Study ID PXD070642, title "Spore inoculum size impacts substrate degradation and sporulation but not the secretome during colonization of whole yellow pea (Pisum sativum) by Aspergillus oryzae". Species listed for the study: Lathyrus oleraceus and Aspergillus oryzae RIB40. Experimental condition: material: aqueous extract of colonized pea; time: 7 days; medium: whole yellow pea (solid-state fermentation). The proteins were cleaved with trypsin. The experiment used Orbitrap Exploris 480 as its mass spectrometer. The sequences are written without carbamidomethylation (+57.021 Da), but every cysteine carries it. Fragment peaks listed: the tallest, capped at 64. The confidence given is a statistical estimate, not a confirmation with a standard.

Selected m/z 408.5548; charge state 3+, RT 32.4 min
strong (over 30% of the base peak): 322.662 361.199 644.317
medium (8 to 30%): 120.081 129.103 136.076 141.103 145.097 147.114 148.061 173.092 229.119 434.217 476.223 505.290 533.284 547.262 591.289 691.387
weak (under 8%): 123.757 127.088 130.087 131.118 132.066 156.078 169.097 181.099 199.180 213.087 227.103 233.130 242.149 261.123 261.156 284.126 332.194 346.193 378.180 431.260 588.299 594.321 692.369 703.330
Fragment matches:
147.114: y1
261.156: y2
332.194: y3
431.260: y4
594.321: y5
691.387: y6
346.193: y6^2
434.217: b3
533.284: b4
129.103: y1-H2O
130.087: y1-NH3
505.290: a4
136.076: Y immonium
Top hit: RYNVPYVANK
Est. probability: 99%
Could also be: none in contention
Error: -2.7 ppm | Cleavages seen: 7 of 9 | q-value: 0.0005 | Protein: D-xylose reductase [NAD(P)H] (AO090023000264, Q2UHY1) | Location: 301-310 | Protein's organism: Aspergillus oryzae | Neutral mass: 1222.643 Da | Order taken from the database: R1-N3